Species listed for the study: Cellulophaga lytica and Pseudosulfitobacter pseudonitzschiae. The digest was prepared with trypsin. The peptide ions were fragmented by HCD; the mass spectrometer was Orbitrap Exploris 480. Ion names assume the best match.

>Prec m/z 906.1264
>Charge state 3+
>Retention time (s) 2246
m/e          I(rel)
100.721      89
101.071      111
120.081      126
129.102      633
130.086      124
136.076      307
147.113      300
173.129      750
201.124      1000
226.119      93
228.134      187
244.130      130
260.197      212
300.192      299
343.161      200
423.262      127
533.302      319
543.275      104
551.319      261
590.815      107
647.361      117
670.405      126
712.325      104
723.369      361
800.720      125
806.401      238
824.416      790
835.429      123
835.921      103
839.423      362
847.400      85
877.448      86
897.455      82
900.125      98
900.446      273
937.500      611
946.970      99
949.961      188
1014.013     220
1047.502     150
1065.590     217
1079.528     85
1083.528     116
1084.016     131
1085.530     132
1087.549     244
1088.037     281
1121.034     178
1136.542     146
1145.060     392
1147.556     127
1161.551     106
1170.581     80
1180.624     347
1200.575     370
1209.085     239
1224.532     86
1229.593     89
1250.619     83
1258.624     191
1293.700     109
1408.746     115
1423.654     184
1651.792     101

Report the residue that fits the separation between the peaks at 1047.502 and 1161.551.
The gap equals 114.049 and corresponds to asparagine (N), which has a residue mass of 114.043.

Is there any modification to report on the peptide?
None.

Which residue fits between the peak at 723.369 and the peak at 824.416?
For a gap of 101.047, the match is threonine (T), with residue mass 101.048.

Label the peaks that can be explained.
201.124 (b2), 824.416 (y7), 173.129 (a2), 129.102 (y1-18), 937.500 (y8), 1145.060 (y19^2), 1200.575 (y20-17^2), 723.369 (y6), 1180.624 (y10), 533.302 (y9^2), 136.076 (Y immonium), 147.113 (y1), 300.192 (b3), 900.446 (precursor-17^3), 551.319 (y4), 1087.549 (y18^2), 1209.085 (y20^2), 806.401 (y7-18), 1014.013 (y17^2), 1065.590 (y9), 260.197 (y2), 343.161 (int. VQD), 1258.624 (y21^2), 949.961 (y16^2), 228.134 (int. VQ), 1423.654 (b12), 1047.502 (b9), 1136.542 (y19-17^2), 244.130 (int. DK), 1147.556 (b20^2), 423.262 (y3), 120.081 (F immonium), 130.086 (y1-17), 835.429 (y14^2), 647.361 (y11^2), 1083.528 (b19^2), 1408.746 (y12), 101.071 (Q immonium), 1293.700 (y11), 590.815 (y10^2), 1161.551 (b10), 543.275 (b5), 712.325 (b12^2), 946.970 (b16^2), 900.125 (precursor-18^3)

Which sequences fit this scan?
SLVQDFKNDNFDIDKLTGDQYLK, 99%

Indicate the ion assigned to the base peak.
The peak at m/z 201.124 is the ion b2, which here means the first 2 residues (SL), charge 1+.

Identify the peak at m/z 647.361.
Peak m/z 647.361 -> y11^2: the last 11 residues (IDKLTGDQYLK), charge 2+.